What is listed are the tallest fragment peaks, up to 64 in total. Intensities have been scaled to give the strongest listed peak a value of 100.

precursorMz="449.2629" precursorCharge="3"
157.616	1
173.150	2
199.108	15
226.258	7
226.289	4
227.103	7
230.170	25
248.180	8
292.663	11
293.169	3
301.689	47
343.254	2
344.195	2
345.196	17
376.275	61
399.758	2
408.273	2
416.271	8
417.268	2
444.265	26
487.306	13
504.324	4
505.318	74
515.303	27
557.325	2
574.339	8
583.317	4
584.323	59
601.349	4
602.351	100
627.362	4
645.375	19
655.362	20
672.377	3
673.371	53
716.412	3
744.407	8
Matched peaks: 199.108 -> int PE-CO, 227.103 -> int PE, 230.170 -> whole tag, 301.689 -> y3²⁺, 345.196 -> b1, 376.275 -> y1, 416.271 -> a2, 444.265 -> b2, 487.306 -> a3, 505.318 -> y2, 515.303 -> b3, 584.323 -> b4-H2O, 645.375 -> a5, 655.362 -> b5-H2O, 673.371 -> b5, 716.412 -> a6, 744.407 -> b6
Putative peptide: (tmt)-DVASAAPEK(tmt) [high, 99%]
Formula: C53[13C]8H102N12[15N]2O19 | Error: +1.0 ppm | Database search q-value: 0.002 | From protein: Polymerase delta-interacting protein 2 (POLDIP2, Q9Y2S7) | Order taken from the database: S4-A5

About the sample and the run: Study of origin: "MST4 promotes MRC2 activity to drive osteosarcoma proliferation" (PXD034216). The origin of the sample is Homo sapiens. Sample conditions: strain: SaOS-2; material: osteosarcoma cells; tmt mix: MST4 overexpression and empty vector control, three replicates each. The proteins had been digested by trypsin. Instrument = Orbitrap Fusion; fragmentation = HCD.